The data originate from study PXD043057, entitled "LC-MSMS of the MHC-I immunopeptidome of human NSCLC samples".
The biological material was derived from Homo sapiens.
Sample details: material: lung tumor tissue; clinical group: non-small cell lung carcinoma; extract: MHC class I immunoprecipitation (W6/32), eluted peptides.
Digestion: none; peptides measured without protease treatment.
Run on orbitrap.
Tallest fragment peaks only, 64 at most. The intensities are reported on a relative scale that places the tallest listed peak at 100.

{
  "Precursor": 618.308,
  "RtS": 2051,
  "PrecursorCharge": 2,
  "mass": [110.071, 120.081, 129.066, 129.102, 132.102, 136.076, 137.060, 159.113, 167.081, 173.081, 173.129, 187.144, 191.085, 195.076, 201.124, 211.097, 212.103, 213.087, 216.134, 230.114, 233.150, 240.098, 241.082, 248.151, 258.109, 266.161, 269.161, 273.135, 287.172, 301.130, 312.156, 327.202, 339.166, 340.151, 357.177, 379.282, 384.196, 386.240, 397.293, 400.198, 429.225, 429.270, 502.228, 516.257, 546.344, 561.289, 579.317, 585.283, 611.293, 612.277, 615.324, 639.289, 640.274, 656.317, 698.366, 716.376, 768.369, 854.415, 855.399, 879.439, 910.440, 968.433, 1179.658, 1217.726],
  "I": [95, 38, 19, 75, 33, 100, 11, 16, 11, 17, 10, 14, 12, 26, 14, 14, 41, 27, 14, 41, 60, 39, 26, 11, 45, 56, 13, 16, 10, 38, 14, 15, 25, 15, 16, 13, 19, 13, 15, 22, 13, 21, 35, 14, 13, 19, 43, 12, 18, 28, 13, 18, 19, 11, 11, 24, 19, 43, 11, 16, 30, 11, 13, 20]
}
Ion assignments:
110.071 → imm(H)
132.102 → y(1)
136.076 → imm(Y)
216.134 → internal KS
230.114 → a(2)
233.150 → y(2)
240.098 → b(2)-18
241.082 → b(2)-17
258.109 → b(2)
266.161 → internal HK
273.135 → internal YH-28
301.130 → internal YH
339.166 → b(3)-18
340.151 → b(3)-17
357.177 → b(3)
384.196 → b(6)-18^2
400.198 → internal VYH
429.225 → internal YHK
516.257 → internal YHKS
579.317 → y(5)
639.289 → b(5)-18
640.274 → b(5)-17
698.366 → y(6)-18
716.376 → y(6)
768.369 → b(6)-17
854.415 → b(7)-18
855.399 → b(7)-17
879.439 → y(7)
Likeliest peptide: QEVYHKSMTL
Assignment confidence: near certain
Theoretical neutral mass: 1234.6016 Da
Matched intensity: 56%
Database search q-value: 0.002